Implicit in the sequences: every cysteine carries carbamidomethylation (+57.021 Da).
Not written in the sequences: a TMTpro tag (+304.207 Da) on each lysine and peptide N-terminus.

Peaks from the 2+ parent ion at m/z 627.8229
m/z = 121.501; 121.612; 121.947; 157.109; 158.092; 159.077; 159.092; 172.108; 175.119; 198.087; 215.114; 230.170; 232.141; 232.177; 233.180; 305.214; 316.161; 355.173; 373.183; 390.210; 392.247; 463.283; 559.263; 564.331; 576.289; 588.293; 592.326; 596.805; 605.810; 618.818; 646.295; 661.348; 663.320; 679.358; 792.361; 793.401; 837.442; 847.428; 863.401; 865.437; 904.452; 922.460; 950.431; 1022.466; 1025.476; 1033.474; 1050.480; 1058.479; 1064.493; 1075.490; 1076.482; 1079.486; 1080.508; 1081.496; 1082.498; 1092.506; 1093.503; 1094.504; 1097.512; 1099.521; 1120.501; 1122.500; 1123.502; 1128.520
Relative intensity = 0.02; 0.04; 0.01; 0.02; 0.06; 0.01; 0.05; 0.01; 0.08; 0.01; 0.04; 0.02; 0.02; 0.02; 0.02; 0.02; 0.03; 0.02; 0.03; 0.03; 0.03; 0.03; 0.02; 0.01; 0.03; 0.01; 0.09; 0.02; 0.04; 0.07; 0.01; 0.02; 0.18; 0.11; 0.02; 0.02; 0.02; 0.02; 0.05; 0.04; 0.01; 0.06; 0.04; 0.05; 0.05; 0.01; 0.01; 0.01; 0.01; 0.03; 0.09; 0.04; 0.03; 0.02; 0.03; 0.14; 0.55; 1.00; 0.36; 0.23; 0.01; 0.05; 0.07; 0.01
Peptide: SAESWGTGR
Confidence in the match: 0.99
Mods: only the fixed ones
Theoretical neutral mass: 1253.6325 Da
Precursor error: -1.0 ppm
Explained intensity: 28%
Backbone bonds with an ion: 8 of 8
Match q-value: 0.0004
Source protein: Large ribosomal subunit protein uL4 (Rpl4, Q9D8E6)
Residues: 63-71
Protein's organism: Mus musculus
Observed mass: 1253.631 Da
Residues the ladder does not order: none
Peak annotations:
- 157.109: y1-H2O
- 158.092: y1-NH3
- 159.092: imm(W)
- 175.119: y1
- 215.114: y2-NH3
- 232.141: y2
- 305.214: whole tag
- 316.161: y3-NH3
- 373.183: y4-NH3
- 390.210: y4
- 392.247: b1
- 463.283: b2
- 559.263: y5-NH3
- 564.331: a3
- 576.289: y5
- 592.326: b3
- 618.818: prec-H2O^2
- 646.295: y6-NH3
- 661.348: b4-H2O
- 663.320: y6
- 679.358: b4
- 792.361: y7
- 837.442: a5
- 847.428: b5-H2O
- 863.401: y8
- 865.437: b5
- 904.452: b6-H2O
- 922.460: b6

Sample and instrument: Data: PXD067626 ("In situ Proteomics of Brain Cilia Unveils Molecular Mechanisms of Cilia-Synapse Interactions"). The origin of the sample is Mus musculus. Experimental condition: extract: streptavidin-enriched biotinylated proteins; fraction: fraction 5. Enzyme used for proteolysis: trypsin. These are HCD spectra.